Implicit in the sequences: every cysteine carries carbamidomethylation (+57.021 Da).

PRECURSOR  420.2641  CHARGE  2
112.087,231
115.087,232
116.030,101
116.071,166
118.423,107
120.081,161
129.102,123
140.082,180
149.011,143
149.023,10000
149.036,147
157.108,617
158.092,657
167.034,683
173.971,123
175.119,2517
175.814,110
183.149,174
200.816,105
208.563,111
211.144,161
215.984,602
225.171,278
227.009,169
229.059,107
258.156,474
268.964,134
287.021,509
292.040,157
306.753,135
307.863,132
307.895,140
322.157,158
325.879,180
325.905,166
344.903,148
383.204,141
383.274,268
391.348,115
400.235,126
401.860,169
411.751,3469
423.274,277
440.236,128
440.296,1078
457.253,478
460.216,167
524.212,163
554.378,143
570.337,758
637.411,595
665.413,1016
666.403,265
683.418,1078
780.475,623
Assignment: RLLGPQR
Estimated probability: 0.99
Could also be: -
PTMs: none | Precursor error: -0.1 ppm | Matched intensity: 43% | Cleavages seen: 5 of 6 | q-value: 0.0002 | Protein: Laminin subunit alpha 5 (LAMA5, A0ABI7WF80) | Residues: 3270-3276 | Species: Felis catus | Precursor neutral mass: 838.514 Da | Residues the ladder does not order: P5-Q6
Ions assigned: {"y1": 175.12, "y3": 400.24, "y4": 457.25, "y5": 570.34, "y6": 683.42, "b3": 383.27, "b4": 440.30, "b6": 665.41, "y1-H2O": 157.11, "y1-NH3": 158.09, "y3-NH3": 383.20, "y6-NH3": 666.40, "b4-NH3": 423.27, "a6": 637.41, "prec-NH3++": 411.75, "immonium R-NH3": 112.09}

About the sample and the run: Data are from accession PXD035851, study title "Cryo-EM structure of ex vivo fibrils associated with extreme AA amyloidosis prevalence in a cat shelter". Origin (species): Felis catus. Kidney amyloid fibrils extracted by collagenase digestion, Tris-EDTA homogenisation and water extraction; urea/DTT solubilised, alkylated, trypsin digested, C18 cleanup; nanoLC C18 70 min gradient, Q Exactive positive mode, top-10 HCD DDA. Recorded for this sample: strain: domestic short hair; material: kidney; health: AA amyloidosis with renal failure; setting: animal shelter. The proteins had been digested by trypsin. Precursors were fragmented using HCD; instrument: Q Exactive.